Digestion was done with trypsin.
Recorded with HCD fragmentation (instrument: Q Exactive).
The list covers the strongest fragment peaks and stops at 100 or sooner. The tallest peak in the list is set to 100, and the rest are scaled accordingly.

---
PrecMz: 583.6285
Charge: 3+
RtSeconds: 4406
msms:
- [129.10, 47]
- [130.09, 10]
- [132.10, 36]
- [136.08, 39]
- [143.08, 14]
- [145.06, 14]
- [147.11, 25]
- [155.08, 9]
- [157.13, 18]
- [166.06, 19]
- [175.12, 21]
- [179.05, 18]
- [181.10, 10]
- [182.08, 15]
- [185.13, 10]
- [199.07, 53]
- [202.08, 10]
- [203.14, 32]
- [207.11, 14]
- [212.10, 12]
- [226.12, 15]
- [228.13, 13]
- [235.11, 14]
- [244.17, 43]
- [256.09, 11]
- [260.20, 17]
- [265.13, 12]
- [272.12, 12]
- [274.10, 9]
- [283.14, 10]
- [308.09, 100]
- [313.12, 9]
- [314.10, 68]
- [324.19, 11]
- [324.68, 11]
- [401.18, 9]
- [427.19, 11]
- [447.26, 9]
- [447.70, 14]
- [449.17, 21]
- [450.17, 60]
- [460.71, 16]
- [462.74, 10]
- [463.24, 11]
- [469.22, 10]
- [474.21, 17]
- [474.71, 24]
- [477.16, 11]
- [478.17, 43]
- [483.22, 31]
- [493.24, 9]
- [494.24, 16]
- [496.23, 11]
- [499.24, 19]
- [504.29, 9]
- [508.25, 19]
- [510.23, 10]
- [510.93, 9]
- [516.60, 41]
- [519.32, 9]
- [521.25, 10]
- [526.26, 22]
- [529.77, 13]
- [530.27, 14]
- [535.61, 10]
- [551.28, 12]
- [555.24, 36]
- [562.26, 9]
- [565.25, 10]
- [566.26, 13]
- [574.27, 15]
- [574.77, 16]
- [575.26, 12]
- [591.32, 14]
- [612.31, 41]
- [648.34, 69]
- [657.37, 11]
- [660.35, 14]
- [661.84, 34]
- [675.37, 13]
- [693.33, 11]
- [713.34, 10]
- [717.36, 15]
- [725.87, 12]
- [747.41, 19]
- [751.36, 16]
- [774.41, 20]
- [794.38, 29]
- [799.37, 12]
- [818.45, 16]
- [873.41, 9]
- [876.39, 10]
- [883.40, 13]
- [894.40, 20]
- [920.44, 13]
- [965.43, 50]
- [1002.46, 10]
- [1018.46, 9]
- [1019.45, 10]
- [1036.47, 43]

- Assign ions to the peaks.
  m/z 147.11: y1 +K
m/z 504.29: y5
m/z 591.32: y6 +S
m/z 648.34: y7 +G
m/z 324.68: y7 2+
m/z 747.41: y8 +V
m/z 818.45: y9 +A
m/z 612.31: y12 2+ +NYQ
m/z 661.84: y13 2+ +V
m/z 725.87: y14 2+ +Q
m/z 774.41: y15 2+ +P
m/z 516.60: y15 3+
m/z 535.61: y16 3+ +G
m/z 145.06: b2 +SG
m/z 202.08: b3 +G
m/z 427.19: b5 +PQ
m/z 1002.46: b10
m/z 129.10: y1-H2O
m/z 130.09: y1-NH3
m/z 717.36: y14-NH3 2+
m/z 212.10: internal-GGP
m/z 228.13: internal-AVG
m/z 283.14: internal-GPQ
m/z 136.08: Imm-Y

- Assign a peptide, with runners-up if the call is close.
  SGGPQVNYQAVGSGSGRK
Estimated confidence: 99%
Lower-ranked matches: none